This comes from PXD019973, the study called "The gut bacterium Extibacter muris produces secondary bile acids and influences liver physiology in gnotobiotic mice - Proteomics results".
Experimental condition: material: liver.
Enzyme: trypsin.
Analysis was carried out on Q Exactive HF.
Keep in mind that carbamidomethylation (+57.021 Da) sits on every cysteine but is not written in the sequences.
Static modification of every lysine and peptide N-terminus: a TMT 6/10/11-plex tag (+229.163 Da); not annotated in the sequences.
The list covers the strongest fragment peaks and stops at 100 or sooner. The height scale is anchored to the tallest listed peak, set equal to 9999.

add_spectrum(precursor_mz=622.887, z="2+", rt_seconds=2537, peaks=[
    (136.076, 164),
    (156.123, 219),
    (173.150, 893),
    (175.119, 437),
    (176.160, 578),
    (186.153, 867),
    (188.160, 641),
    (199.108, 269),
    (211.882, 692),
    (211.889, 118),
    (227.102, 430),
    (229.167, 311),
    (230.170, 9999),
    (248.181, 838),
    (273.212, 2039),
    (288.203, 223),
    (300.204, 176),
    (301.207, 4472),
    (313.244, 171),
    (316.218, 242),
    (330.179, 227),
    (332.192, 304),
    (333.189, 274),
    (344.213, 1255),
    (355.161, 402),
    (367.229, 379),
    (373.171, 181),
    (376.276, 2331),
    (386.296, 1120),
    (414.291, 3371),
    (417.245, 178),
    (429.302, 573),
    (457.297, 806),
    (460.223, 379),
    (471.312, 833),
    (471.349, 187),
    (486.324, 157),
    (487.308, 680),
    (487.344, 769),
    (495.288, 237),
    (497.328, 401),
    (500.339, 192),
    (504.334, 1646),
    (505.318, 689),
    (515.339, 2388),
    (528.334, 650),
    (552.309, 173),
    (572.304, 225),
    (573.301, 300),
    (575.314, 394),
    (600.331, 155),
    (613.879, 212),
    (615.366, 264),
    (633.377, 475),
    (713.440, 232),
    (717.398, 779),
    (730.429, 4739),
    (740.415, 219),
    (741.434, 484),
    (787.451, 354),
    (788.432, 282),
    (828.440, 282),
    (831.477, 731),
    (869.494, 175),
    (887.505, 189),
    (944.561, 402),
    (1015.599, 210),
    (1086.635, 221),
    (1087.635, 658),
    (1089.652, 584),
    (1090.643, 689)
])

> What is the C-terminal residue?
Lysine, K.

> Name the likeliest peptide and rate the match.
ALTPEQK (very high)

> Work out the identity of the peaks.
376.276 y1; 504.334 y2; 633.377 y3; 730.429 y4; 831.477 y5; 944.561 y6; 301.207 b1; 414.291 b2; 515.339 b3; 741.434 b5; 869.494 b6; 486.324 y2-H2O; 487.308 y2-NH3; 615.366 y3-H2O; 497.328 b3-H2O; 273.212 a1; 386.296 a2; 487.344 a3; 713.440 a5; 613.879 prec-H2O^2; 199.108 int(TP); 227.102 int(PE); 355.161 int(PEQ); 230.170 whole tag

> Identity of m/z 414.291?
m/z 414.291 is due to b2, that is, the first 2 residues (AL), charge 1+.

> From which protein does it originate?
Fructose-bisphosphate aldolase A (Aldoa, P05064), residues 7 to 13 (other genes whose proteins hold it: 2).

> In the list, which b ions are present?
b1, b2, b3, b5 and b6.